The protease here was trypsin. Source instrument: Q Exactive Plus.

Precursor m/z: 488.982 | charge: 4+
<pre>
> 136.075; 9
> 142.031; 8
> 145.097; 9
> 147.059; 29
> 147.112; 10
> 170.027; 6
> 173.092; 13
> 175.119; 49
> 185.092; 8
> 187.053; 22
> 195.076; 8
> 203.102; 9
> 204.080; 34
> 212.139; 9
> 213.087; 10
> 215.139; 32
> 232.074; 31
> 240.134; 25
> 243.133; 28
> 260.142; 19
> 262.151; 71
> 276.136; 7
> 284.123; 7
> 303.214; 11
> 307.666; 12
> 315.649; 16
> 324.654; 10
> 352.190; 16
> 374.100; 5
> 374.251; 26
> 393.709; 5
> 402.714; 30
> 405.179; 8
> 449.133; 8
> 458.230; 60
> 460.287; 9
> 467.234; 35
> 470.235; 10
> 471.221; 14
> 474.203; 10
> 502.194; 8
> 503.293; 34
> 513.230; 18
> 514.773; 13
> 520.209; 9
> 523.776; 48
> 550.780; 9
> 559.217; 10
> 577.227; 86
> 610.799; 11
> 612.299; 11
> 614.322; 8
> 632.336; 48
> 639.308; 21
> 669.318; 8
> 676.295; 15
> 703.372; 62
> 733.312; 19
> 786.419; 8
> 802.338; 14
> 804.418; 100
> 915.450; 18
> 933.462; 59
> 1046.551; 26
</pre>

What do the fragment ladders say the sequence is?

The precursor at m/z 488.982, charge 4+, has a neutral mass of 1951.899 Da.

Stepping through the y ions from the C-terminus, beginning from water plus a proton (19.018):
y1 175.119: +156.101 = R
y2 303.214: +128.095 = K
y3 374.251: +71.037 = A
y4 503.293: +129.042 = E
y5 632.336: +129.043 = E
y6 703.372: +71.036 = A
y7 804.418: +101.046 = T
y8 933.462: +129.044 = E
y9 1046.551: +113.089 = L/I
Intact peptide (MH+) less the final y ion: 906.36 = a stretch of undetermined residues

In the b series, reading runs from the N-terminus and begins at a proton (1.007):
b2 276.136: +275.129 = a gap that fits F + Q, or K + M(+15.99) (order open)
b3 405.179: +129.043 = E
b4 520.209: +115.030 = D
b5 577.227: +57.018 = G
b6 676.295: +99.068 = V
b7 733.312: +57.017 = G

Between the cleavages of b 733.312 and y 1046.551, by the precursor mass: 174.05 = possibly S + S

Sequence with mass gaps: [275.129 Da]EDGVG[174.05 Da]LETAEEAKR. Mass does not tell L from I, so L stands for either.

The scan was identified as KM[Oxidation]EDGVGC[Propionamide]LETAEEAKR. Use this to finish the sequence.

KM[Oxidation] accounts for the 275.129 gap (calc. 275.130).
C[Propionamide] accounts for the 174.05 gap (calc. 174.046).
Peptide mass: 1951.898 Da (calculated).

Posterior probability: 90%
Fragment annotation:
| m/z | ion |
|---|---|
| 175.12 | y1 |
| 303.21 | y2 |
| 374.25 | y3 |
| 503.29 | y4 |
| 632.34 | y5 |
| 703.37 | y6 |
| 352.19 | y6++ |
| 804.42 | y7 |
| 402.71 | y7++ |
| 933.46 | y8 |
| 467.23 | y8++ |
| 1046.55 | y9 |
| 523.78 | y9++ |
| 610.80 | y10++ |
| 639.31 | y11++ |
| 276.14 | b2 |
| 405.18 | b3 |
| 520.21 | b4 |
| 577.23 | b5 |
| 676.30 | b6 |
| 733.31 | b7 |
| 614.32 | y5-H2O |
| 307.67 | y5-H2O++ |
| 393.71 | y7-H2O++ |
| 915.45 | y8-H2O |
| 458.23 | y8-H2O++ |
| 514.77 | y9-H2O++ |
| 212.14 | b2-CH4SO |
| 502.19 | b4-H2O |
| 513.23 | b5-CH4SO |
| 559.22 | b5-H2O |
| 612.30 | b6-CH4SO |
| 669.32 | b7-CH4SO |
| 145.10 | int(TA-CO) |
| 173.09 | int(TA) |
| 204.08 | int(GC[Propionamide]-CO) |
| 215.14 | int(LE-CO) |
| 232.07 | int(GC[Propionamide]) |
| 243.13 | int(LE) |
| 449.13 | int(M[Oxidation]EDG) |
| 474.20 | int(GC[Propionamide]LE) |